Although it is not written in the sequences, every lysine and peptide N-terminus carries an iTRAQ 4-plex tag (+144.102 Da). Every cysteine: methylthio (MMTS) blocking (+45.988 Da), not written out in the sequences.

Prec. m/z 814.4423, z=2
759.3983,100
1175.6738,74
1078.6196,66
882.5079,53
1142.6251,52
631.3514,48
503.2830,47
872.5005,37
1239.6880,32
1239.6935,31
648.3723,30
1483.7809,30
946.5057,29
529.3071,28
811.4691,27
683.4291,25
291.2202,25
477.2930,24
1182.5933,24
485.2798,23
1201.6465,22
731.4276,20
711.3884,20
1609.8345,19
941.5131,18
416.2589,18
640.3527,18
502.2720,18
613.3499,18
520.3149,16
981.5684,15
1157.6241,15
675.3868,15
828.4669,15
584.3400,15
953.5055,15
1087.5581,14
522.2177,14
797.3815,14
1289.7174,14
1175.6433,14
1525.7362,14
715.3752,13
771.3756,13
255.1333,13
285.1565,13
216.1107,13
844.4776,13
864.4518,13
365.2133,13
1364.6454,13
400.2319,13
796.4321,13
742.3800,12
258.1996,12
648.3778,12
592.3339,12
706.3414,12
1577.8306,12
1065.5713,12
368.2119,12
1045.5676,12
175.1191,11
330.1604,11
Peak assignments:
291.22 y_1
477.29 y_2
529.31 b_4-H2O
640.35 y_3
675.39 b_5
711.39 y_4
953.51 y_6
Sequence: TTVTQIEAYWK 0.90
Molecular formula: C70[13C]6H118N16[15N]2O21; Matched intensity: 10%

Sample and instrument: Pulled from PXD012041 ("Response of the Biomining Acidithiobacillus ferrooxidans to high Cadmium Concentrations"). The sample comes from Acidithiobacillus ferrooxidans ATCC 53993. Conditions of this sample: strain: ATCC 53993; material: cells; itraq mix: control (114), adapted to 100 mM CdSO4 (115), 60 min shock in 75 mM CdSO4 (116). The peptides come from proteins digested with trypsin. For these measurements the instrument was TripleTOF 5600.